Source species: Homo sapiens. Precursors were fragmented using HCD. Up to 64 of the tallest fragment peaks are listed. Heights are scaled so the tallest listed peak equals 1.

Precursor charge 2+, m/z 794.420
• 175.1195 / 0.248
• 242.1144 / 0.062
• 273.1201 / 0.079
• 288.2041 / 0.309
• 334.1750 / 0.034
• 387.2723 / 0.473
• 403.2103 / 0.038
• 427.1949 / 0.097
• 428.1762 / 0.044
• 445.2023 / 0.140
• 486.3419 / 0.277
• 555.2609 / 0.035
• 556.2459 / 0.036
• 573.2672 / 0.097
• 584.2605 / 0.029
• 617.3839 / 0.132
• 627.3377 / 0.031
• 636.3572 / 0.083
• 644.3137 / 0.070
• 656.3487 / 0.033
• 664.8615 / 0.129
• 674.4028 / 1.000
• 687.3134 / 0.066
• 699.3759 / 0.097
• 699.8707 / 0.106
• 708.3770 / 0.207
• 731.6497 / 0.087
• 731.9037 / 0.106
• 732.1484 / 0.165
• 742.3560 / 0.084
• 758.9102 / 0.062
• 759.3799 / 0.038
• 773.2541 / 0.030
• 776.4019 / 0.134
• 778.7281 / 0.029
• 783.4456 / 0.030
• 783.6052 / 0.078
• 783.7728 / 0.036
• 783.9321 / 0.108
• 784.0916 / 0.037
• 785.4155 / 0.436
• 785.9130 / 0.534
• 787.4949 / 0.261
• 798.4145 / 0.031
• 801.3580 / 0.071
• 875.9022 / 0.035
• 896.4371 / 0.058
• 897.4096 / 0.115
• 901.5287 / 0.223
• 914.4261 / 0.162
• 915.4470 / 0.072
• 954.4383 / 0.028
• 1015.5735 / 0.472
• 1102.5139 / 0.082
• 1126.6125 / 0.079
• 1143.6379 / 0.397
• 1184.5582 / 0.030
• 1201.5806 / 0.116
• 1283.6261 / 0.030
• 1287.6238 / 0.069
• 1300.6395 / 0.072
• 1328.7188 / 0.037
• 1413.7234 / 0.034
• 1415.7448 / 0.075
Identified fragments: y1 = 175.1195, b3-H2O = 242.1144, internal SGQ = 273.1201, y2 = 288.2041, y3 = 387.2723, b5-H2O = 427.1949, b5-NH3 = 428.1762, b5 = 445.2023, y4 = 486.3419, b6-H2O = 555.2609, b6-NH3 = 556.2459, b6 = 573.2672, y5 = 617.3839, y11++ = 636.3572, y12-NH3++ = 656.3487, y12++ = 664.8615, y6 = 674.4028, b7 = 687.3134, y13-H2O++ = 699.3759, y13-NH3++ = 699.8707, y13++ = 708.3770, y14++ = 758.9102, precursor-H2O++ = 785.4155, precursor-NH3++ = 785.9130, y7 = 787.4949, b8 = 801.3580, b9-H2O = 896.4371, b9-NH3 = 897.4096, y8 = 901.5287, b9 = 914.4261, b10-NH3 = 954.4383, y9 = 1015.5735, b11 = 1102.5139, y10-NH3 = 1126.6125, y10 = 1143.6379, b12-NH3 = 1184.5582, b12 = 1201.5806, b13-NH3 = 1283.6261, b13 = 1300.6395, y12 = 1328.7188, b14 = 1413.7234, y13 = 1415.7448
Best candidate: ATSGQQNNIGMVVIR
Confidence: 0.99
Alternative assignments: none
Mods: none; Calculated monoisotopic mass: 1586.8199 Da; Share of listed intensity explained: 84%; Protein match: Small nuclear ribonucleoprotein G (SNRPG, P62308); Protein's organism: Homo sapiens